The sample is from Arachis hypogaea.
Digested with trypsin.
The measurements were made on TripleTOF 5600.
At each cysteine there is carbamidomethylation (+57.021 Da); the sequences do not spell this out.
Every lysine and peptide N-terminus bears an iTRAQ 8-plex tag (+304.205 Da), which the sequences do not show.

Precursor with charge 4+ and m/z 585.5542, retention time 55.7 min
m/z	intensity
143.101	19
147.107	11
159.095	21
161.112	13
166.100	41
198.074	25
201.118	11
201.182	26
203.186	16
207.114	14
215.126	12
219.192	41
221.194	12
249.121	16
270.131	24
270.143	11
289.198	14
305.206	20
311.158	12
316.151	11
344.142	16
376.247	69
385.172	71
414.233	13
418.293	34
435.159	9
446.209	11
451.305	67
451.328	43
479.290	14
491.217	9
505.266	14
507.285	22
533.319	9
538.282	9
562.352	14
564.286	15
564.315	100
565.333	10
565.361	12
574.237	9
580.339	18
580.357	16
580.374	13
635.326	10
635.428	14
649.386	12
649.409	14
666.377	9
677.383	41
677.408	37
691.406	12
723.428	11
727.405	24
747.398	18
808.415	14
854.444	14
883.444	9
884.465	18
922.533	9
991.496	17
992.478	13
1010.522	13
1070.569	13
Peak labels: 580.357 [y2 +EK], 1070.569 [y6], 376.247 [b1 +A], 507.285 [b2 +M], 564.315 [b3 +G], 677.383 [b4 +I], 808.415 [b5 +M], 562.352 [y2-H2O], 991.496 [b7-H2O], 992.478 [b7-NH3], 479.290 [a2], 344.142 [internal IN(deam)D]
Match: AMGIMNSFIN(deam)DIFEK
Confidence: 50%
Other possibilities: AMGIMNSFINDIFEK selected as M+1 (10%); something unlisted (40%)